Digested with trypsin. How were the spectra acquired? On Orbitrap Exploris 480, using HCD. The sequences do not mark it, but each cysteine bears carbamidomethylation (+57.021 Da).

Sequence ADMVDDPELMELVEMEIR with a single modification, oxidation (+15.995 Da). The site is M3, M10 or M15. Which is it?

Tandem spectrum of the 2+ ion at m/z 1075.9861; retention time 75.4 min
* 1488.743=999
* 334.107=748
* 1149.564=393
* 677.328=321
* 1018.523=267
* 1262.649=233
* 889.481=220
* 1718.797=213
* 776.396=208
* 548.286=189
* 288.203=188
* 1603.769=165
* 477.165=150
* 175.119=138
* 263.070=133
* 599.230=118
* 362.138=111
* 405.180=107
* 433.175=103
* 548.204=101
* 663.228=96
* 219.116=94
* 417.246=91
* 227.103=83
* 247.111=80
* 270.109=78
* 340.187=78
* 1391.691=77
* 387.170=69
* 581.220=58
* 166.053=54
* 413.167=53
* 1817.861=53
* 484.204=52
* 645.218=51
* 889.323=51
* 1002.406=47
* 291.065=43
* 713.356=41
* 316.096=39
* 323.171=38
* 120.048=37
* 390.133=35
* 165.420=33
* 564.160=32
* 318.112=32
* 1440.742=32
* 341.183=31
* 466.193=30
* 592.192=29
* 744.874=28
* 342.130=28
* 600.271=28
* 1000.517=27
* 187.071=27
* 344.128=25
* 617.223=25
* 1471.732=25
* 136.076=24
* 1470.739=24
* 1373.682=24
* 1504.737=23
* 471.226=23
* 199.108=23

A modification at M3 accounts for b3 at 334.107, y9 at 1149.564 and y12 at 1488.743, whereas one at M10 does not. When tested against b3 at 334.107, y9 at 1149.564 and y12 at 1488.743, the placement at M3 holds and the placement at M15 does not. M3 bears the modification, and the peptide is ADM(ox)VDDPELMELVEMEIR.

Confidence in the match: 0.99
Marked peaks: 175.119 y1; 187.071 b2; 199.108 internal-PE-CO; 219.116 internal-M(ox)V-CO; 227.103 internal-PE; 247.111 internal-M(ox)V; 263.070 internal-DM(ox); 270.109 b3-CH4SO; 288.203 y2; 316.096 b3-H2O; 334.107 b3; 340.187 internal-PEL; 342.130 internal-DPE; 362.138 internal-DM(ox)V; 390.133 internal-EME; 405.180 a4; 417.246 y3; 433.175 b4; 471.226 internal-PELM; 477.165 internal-DM(ox)VD; 484.204 b5-CH4SO; 548.204 b5; 548.286 y4; 599.230 b6-CH4SO; 600.271 internal-PELME; 645.218 b6-H2O; 663.228 b6; 677.328 y5; 713.356 internal-PELMEL; 744.874 y12^2; 776.396 y6; 889.323 b8; 889.481 y7; 1000.517 y8-H2O; 1002.406 b9; 1018.523 y8; 1149.564 y9; 1262.649 y10; 1373.682 y11-H2O; 1391.691 y11; 1470.739 y12-H2O; 1471.732 y12-H2O M+1; 1488.743 y12; 1603.769 y13; 1718.797 y14; 1817.861 y15